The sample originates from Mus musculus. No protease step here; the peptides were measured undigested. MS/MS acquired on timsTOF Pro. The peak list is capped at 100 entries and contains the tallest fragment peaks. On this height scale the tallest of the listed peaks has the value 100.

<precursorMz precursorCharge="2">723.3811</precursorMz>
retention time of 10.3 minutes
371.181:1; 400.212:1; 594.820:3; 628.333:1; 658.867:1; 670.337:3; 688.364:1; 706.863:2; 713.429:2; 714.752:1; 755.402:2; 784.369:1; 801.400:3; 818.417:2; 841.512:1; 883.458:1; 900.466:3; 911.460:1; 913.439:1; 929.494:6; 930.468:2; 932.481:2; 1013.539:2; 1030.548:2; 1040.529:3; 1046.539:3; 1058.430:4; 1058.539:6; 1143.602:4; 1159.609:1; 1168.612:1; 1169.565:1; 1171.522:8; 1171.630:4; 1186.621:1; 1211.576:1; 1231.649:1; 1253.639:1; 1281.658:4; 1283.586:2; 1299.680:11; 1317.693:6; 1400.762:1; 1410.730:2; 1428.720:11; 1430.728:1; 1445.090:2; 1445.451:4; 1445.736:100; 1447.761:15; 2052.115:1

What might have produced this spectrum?
AGSALNRMKELQQ, very strong, 99%

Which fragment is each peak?
1046.539 → y8
1159.609 → y9
1317.693 → y11
400.212 → b5
801.400 → b8
929.494 → b9
1058.539 → b10
1171.630 → b11
1299.680 → b12
628.333 → y5-NH3
784.369 → b8-NH3
1040.529 → b10-H2O
1281.658 → b12-H2O
1030.548 → a10

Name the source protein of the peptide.
Aconitate hydratase, mitochondrial (Aco2, Q99KI0), residues 768 to 780.

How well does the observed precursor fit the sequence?
Compared with the calculated m/z (723.3801), the error amounts to +1.4 ppm.

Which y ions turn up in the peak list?
y8, y9 and y11.

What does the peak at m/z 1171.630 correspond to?
m/z 1171.630, ion b11, the first 11 residues (AGSALNRMKEL), charge 1+.